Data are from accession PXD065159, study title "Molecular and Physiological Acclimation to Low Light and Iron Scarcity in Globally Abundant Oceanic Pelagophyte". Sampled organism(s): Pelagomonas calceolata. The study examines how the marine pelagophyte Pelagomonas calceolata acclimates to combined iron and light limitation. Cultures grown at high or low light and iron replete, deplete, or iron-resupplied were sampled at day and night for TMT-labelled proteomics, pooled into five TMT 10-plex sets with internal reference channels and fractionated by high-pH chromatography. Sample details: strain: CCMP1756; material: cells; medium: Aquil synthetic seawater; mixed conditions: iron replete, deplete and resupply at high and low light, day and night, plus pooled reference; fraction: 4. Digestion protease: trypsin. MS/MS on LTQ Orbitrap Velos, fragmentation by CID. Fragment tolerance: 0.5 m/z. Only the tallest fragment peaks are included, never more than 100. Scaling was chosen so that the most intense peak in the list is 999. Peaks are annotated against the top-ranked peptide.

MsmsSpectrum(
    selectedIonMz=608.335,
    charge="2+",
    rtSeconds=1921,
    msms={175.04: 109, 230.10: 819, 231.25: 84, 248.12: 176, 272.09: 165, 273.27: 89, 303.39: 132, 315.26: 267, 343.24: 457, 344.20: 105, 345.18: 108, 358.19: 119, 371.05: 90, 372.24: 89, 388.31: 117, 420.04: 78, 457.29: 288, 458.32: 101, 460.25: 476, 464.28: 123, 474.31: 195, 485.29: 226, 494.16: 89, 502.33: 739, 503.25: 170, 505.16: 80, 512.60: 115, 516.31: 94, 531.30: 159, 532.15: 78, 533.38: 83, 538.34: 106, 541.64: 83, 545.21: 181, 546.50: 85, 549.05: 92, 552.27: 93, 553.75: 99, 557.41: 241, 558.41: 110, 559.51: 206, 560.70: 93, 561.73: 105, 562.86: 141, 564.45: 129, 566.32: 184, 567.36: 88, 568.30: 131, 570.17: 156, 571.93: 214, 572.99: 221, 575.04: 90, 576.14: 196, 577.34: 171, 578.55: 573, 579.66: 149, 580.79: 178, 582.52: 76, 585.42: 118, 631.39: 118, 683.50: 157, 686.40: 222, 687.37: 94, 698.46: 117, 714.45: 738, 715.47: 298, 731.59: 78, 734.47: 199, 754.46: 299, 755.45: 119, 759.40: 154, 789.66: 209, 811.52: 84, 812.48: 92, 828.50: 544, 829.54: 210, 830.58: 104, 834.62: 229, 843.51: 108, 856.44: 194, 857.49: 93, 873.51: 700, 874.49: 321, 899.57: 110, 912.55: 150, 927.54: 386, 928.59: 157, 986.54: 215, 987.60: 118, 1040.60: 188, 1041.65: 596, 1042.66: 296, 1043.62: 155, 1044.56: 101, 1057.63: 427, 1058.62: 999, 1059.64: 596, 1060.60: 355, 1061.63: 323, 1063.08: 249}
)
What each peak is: 175.04 -> y1 +R; 388.31 -> y3 +VN; 502.33 -> y4 +N; 631.39 -> y5 +E; 759.40 -> y6 +Q; 873.51 -> y7 +N; 343.24 -> b1 +[+229.1629]-I; 457.29 -> b2 +N; 585.42 -> b3 +Q; 714.45 -> b4 +E; 828.50 -> b5 +N; 927.54 -> b6 +V; 1041.65 -> b7 +N; 485.29 -> y4-NH3; 856.44 -> y7-NH3; 568.30 -> b3-NH3; 315.26 -> a1; 557.41 -> a3; 458.32 -> b2 M+1; 503.25 -> y4 M+1; 715.47 -> b4 M+1; 829.54 -> b5 M+1; 857.49 -> y7-NH3 M+1; 874.49 -> y7 M+1; 928.59 -> b6 M+1; 1042.66 -> b7 M+1
Candidate sequences:
1. [+229.1629]-INQENVNR (very strong, 99%)
Modifications: a TMT 6/10/11-plex tag on the N-terminus | Elemental formula: C47[13C]4H87N16[15N]O17 | Calculated mass: 1214.6570 Da | Cleavages seen: 7 of 7 | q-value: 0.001 | Organism: Pelagomonas calceolata